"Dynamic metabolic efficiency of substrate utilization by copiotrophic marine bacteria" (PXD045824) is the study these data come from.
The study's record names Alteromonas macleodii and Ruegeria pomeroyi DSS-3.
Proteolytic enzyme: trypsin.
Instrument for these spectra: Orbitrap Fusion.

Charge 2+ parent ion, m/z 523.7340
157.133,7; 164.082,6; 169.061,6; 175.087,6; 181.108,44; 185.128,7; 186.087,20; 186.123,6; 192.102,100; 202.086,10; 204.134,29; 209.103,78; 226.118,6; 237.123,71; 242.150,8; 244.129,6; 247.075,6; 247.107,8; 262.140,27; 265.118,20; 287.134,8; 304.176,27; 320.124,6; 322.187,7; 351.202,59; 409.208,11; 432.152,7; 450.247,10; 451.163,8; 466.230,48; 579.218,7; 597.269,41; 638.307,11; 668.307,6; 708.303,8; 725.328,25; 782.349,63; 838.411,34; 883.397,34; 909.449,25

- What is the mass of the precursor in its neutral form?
  1045.453 Da, obtained as 2 × (m/z − 1.00728).

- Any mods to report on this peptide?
  No, nothing to report.

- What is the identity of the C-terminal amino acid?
  Lysine, K.

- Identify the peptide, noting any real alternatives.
  YTGQMDFGK
Certainty: firm, 99%
Competing matches: n/a

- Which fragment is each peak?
  237.123: a2
782.349: y7
351.202: y3
466.230: y4
597.269: y5
883.397: y8
204.134: y2
725.328: y6
265.118: b2
186.087: internal GQ
247.107: b2-H2O
287.134: internal TGQ
708.303: y6-NH3
451.163: internal MDFG
432.152: internal GQMD
186.123: y2-H2O
247.075: internal MD
320.124: internal DFG
Likely also present: HALGAMGFDK (2+), giving b2 209.103, y2 262.140, b3 322.187, y3 409.208, b5 450.247, b7 638.307, y6 668.307, y8 838.411, y9 909.449